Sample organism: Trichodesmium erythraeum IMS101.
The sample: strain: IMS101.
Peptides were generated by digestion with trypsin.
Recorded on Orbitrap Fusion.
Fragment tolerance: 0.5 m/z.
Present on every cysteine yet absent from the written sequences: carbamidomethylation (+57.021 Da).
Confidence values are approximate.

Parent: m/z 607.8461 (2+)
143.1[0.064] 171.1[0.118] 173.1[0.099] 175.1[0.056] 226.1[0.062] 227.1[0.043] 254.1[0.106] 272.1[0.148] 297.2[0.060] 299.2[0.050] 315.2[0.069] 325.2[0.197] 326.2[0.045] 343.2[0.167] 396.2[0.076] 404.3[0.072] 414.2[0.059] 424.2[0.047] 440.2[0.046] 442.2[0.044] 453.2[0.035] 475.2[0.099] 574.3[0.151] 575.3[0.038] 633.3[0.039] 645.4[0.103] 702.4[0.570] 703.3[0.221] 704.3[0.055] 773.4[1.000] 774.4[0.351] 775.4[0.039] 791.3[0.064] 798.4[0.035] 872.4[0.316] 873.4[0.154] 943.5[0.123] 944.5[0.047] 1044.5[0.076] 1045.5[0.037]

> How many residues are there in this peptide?
14 residues in total.

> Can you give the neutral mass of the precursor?
With 1.00728 as the proton mass, (m/z − 1.00728) × 2 = 1213.678 Da.

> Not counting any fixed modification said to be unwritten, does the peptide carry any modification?
No modifications to list.

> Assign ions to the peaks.
175.1 [y1]; 404.3 [y4]; 475.2 [y5]; 574.3 [y6]; 645.4 [y7]; 702.4 [y8]; 773.4 [y9]; 872.4 [y10]; 943.5 [y11]; 1044.5 [y12]; 171.1 [b2]; 272.1 [b3]; 343.2 [b4]; 442.2 [b5]; 299.2 [y3-H2O]; 254.1 [b3-H2O]; 325.2 [b4-H2O]; 424.2 [b5-H2O]; 143.1 [a2]; 315.2 [a4]; 414.2 [a5]; 575.3 [y6 isotope]; 703.3 [y8 isotope]; 774.4 [y9 isotope]; 873.4 [y10 isotope]; 944.5 [y11 isotope]; 1045.5 [y12 isotope]

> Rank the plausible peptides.
VATAVAGAVASAAR (almost certain, 99%)

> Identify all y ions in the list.
y1, y4, y5, y6, y7, y8, y9, y10, y11 and y12.

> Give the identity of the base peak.
m/z 773.4 represents y9, namely the last 9 residues (AGAVASAAR), charge 1+.

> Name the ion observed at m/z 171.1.
The ion b2 gives the peak at m/z 171.1; it corresponds to the first 2 residues (VA), charge 1+.